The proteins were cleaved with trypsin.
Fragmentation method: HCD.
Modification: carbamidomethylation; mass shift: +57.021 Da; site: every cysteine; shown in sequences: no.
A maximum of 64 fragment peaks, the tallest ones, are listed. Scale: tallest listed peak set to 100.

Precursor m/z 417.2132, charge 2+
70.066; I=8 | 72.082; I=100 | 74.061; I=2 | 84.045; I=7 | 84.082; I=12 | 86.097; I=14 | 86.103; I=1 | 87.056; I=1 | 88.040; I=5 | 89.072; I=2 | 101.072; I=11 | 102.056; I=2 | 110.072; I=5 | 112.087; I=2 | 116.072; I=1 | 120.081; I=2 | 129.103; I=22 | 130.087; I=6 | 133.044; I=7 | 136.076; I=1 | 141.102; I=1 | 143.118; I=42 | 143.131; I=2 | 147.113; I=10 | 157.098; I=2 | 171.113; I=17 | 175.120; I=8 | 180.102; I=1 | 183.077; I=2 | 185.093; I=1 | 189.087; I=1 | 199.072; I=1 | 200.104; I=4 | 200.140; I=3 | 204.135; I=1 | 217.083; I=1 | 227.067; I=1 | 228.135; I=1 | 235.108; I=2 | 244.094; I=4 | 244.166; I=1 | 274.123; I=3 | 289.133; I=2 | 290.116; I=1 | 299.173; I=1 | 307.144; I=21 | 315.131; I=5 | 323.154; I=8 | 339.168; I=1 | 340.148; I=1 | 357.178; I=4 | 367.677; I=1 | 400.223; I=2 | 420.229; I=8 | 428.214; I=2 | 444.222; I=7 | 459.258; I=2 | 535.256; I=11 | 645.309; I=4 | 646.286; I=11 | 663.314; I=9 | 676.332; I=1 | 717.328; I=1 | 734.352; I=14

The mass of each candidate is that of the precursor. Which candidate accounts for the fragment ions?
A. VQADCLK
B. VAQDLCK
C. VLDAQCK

Option B, VAQDLCK. Ion types: b and y; matched: 7 for A, 9 for B and 4 for C.

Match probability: 99%
What each peak is:
147.113 → y1
307.144 → y2
420.229 → y3
535.256 → y4
663.314 → y5
734.352 → y6
367.677 → y6++
171.113 → b2
299.173 → b3
129.103 → y1-H2O
130.087 → y1-NH3
289.133 → y2-H2O
290.116 → y2-NH3
645.309 → y5-H2O
646.286 → y5-NH3
323.154 → y5-H2O++
717.328 → y6-NH3
143.118 → a2
200.104 → internal-AQ
244.094 → internal-QD
274.123 → internal-LC
315.131 → internal-AQD
357.178 → internal-QDL
428.214 → internal-AQDL
72.082 → Imm-V
84.045 → Imm-Q-NH3
84.082 → Imm-K-NH3
86.097 → Imm-L/I
88.040 → Imm-D
101.072 → Imm-Q
133.044 → Imm-C(cam)